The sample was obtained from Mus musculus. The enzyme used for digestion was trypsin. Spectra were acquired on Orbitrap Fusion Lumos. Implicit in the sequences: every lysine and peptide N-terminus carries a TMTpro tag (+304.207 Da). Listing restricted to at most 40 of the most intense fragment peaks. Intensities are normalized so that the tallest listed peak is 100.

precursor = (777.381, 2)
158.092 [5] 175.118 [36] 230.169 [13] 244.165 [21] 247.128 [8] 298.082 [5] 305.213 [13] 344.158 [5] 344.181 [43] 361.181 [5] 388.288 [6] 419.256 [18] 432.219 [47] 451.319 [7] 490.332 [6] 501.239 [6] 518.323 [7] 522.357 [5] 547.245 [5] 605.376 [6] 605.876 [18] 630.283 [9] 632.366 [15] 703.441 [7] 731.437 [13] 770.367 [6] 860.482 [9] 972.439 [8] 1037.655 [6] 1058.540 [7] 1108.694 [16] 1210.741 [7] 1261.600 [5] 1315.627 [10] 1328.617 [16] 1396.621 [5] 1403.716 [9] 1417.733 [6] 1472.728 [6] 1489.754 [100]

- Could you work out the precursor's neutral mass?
  Result 1552.747 Da; calc: (m/z − 1.00728) × 2.

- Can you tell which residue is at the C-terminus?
  Arginine (R)

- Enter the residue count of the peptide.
  Length: 11 residues.

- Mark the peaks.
  y1 at 175.118; y3 at 361.181; y4 at 432.219; y5 at 547.245; b1 at 419.256; b2 at 518.323; b3 at 632.366; b4 at 731.437; b5 at 860.482; y1-NH3 at 158.092; y3-NH3 at 344.158; y6-CH4SO at 630.283; y9-CH4SO at 972.439; b7-CH4SO at 1058.540; a2 at 490.332; a4 at 703.441; tag ion at 305.213

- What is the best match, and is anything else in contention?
  NVNVEM(ox)DAADR
Assignment confidence: 99%

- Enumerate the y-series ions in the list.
  y1, y3, y4 and y5.

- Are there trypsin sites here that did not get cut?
  Missed cleavages: none.

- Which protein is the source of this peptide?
  GATOR2 complex protein WDR59 (Wdr59, Q8C0M0), residues 404 to 414.

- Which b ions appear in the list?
  b1, b2, b3, b4 and b5.